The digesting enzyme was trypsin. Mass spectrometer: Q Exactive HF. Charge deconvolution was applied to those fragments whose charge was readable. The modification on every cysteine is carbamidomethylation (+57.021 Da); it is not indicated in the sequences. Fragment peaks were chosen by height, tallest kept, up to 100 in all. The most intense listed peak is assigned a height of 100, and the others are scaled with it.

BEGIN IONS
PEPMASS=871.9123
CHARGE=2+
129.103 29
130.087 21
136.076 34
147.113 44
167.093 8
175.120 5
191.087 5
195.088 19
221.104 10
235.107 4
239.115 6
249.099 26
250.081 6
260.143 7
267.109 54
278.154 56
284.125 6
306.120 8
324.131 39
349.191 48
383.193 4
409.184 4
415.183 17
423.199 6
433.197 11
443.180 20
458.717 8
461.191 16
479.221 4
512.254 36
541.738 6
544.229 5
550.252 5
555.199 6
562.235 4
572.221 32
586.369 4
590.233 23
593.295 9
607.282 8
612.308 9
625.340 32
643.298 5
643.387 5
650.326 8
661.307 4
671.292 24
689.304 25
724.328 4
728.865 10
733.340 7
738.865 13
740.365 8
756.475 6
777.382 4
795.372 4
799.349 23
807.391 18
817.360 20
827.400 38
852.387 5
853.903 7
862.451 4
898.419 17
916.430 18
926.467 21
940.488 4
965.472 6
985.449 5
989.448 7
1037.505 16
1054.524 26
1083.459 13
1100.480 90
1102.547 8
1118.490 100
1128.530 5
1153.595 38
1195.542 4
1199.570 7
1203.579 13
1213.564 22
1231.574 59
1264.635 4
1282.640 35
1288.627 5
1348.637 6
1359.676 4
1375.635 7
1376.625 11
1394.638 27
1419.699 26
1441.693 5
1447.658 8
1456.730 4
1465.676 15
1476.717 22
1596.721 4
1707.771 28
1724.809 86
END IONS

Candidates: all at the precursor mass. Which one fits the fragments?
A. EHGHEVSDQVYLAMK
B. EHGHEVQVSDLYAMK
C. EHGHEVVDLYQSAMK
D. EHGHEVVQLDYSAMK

B = EHGHEVQVSDLYAMK. For the b and y ions, the match counts are 21 for A, 30 for B, 19 for C and 22 for D.

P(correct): 99%
Fragment annotation: 129.103 [y1-H2O]; 130.087 [y1-NH3]; 136.076 [Y immonium]; 147.113 [y1]; 167.093 [int(HG-CO)]; 195.088 [int(HG)]; 235.107 [int(YA)]; 239.115 [a2]; 249.099 [b2-H2O]; 260.143 [y2-H2O]; 267.109 [b2]; 278.154 [y2]; 306.120 [b3-H2O]; 324.131 [b3]; 349.191 [y3]; 409.184 [b7++]; 423.199 [int(GHEV)]; 433.197 [a4]; 443.180 [b4-H2O]; 458.717 [b8++]; 461.191 [b4]; 512.254 [y4]; 562.235 [a5]; 572.221 [b5-H2O]; 590.233 [b5]; 607.282 [b11-H2O++]; 625.340 [y5]; 661.307 [a6]; 671.292 [b6-H2O]; 689.304 [b6]; 724.328 [b13-H2O++]; 733.340 [b13++]; 738.865 [y13++]; 740.365 [y6]; 799.349 [b7-H2O]; 807.391 [y14++]; 817.360 [b7]; 827.400 [y7]; 898.419 [b8-H2O]; 916.430 [b8]; 926.467 [y8]; 985.449 [b9-H2O]; 1037.505 [y9-NH3]; 1054.524 [y9]; 1100.480 [b10-H2O]; 1118.490 [b10]; 1153.595 [y10]; 1203.579 [a11]; 1213.564 [b11-H2O]; 1231.574 [b11]; 1264.635 [y11-H2O]; 1282.640 [y11]; 1376.625 [b12-H2O]; 1394.638 [b12]; 1419.699 [y12]; 1447.658 [b13-H2O]; 1465.676 [b13]; 1476.717 [y13]; 1596.721 [b14]